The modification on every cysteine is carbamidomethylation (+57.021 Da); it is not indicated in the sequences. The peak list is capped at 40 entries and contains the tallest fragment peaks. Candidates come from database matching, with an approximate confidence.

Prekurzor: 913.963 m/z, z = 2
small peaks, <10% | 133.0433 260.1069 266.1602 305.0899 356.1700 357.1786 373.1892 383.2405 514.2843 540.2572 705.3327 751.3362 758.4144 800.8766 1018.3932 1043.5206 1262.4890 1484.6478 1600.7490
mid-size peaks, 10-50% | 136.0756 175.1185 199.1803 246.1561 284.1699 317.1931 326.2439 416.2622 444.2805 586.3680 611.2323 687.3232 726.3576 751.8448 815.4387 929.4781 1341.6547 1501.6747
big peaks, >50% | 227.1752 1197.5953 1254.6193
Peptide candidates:
- LLVCSGPGNNGGDGLVAAR	near certain, 99%
Mods: only the fixed ones | Theoretical neutral mass: 1825.9105 Da | Explained intensity: 80% | Bond coverage: 14 of 18 | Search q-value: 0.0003 | Observed mass: 1825.911 Da | Order taken from the database: P7-G8, G12-D13, G14-L15
Fragment annotation: y1 175.1185, y2 246.1561, y3 317.1931, y4 416.2622, y6 586.3680, y8 758.4144, y9 815.4387, y10 929.4781, y11 1043.5206, y13 1197.5953, y14 1254.6193, y15 1341.6547, y16 1501.6747, y16++ 751.3362, y17 1600.7490, y17++ 800.8766, b2 227.1752, b3 326.2439, y16-NH3 1484.6478, a2 199.1803, VC internal 260.1069, CSG internal 305.0899, LVC internal 373.1892, immonium C(cam) 133.0433

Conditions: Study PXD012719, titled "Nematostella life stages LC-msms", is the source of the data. Source organism: Nematostella vectensis. The protease used was trypsin. What were the spectra measured on? Q Exactive. Peaks come from MaxQuant's processed lists, in which most multiply charged fragments are given as 1+.